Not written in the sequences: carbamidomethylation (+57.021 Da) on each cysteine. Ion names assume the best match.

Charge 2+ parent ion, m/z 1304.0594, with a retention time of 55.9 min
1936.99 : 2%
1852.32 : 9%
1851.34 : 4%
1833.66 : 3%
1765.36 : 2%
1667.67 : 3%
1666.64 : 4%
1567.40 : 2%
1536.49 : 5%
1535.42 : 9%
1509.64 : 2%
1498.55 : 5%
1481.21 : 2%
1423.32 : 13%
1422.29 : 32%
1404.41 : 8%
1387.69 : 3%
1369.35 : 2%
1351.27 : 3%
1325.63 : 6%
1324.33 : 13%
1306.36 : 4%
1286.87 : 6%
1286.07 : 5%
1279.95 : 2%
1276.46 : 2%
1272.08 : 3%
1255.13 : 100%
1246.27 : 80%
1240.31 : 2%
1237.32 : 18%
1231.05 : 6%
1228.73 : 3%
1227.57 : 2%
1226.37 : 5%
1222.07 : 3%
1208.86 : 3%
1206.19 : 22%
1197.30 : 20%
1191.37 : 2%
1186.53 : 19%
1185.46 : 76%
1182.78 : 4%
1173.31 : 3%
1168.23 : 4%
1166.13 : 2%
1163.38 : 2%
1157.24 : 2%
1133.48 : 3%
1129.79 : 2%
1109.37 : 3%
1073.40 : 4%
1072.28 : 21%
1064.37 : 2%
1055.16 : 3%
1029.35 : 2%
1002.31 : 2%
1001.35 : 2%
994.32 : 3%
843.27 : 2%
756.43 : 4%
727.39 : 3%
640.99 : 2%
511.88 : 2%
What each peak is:
* 843.27 = y7+
* 1109.37 = y9+ +S[Phospho]V
* 1325.63 = y11+ +SE
* 1422.29 = y12+ +P
* 1535.42 = y13+ +L
* 756.43 = b6+
* 1001.35 = b8+ +NM
* 1072.28 = b9+ +A
* 1185.46 = b10+ +L
* 1369.35 = b12+ +PS
* 1498.55 = b13+ +E
* 1324.33 = y12-H3PO4+
* 1404.41 = y12-H2O+
* 1055.16 = b9-NH3+
* 1168.23 = b10-NH3+
* 1567.40 = b14-H3PO4+
* 1666.64 = b15-H3PO4+
* 1255.13 = precursor-H3PO4++
* 1073.40 = b9+ isotope
* 1186.53 = b10+ isotope
* 1423.32 = y12+ isotope
* 1536.49 = y13+ isotope
* 1667.67 = b15-H3PO4+ isotope
Candidates: {"HNLFEDNMALPSES[Phospho]VS[Phospho]SLTDLK": 0.60, "HNLFEDNMALPSES[Phospho]VSS[Phospho]LTDLK": 0.15, "HNLFEDNMALPSES[Phospho]VSSLT[Phospho]DLK": 0.10}
The fragments leave the site open.
Protein match: Protein Niban 1 (Niban1, Q3UW53)
Protein positions: 565-586
Species: Mus musculus
Neutral mass: 2606.104 Da

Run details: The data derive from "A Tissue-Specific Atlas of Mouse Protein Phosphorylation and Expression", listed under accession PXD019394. The specimen is from Mus musculus. Recorded for this sample: run type: fraction series; material: testis; extract: phosphopeptides, SCX-IMAC enrichment; fraction: 6. The protease used was trypsin. Instrument: LTQ Orbitrap, CID. Low-resolution MS/MS; allow 0.5 m/z on fragment masses.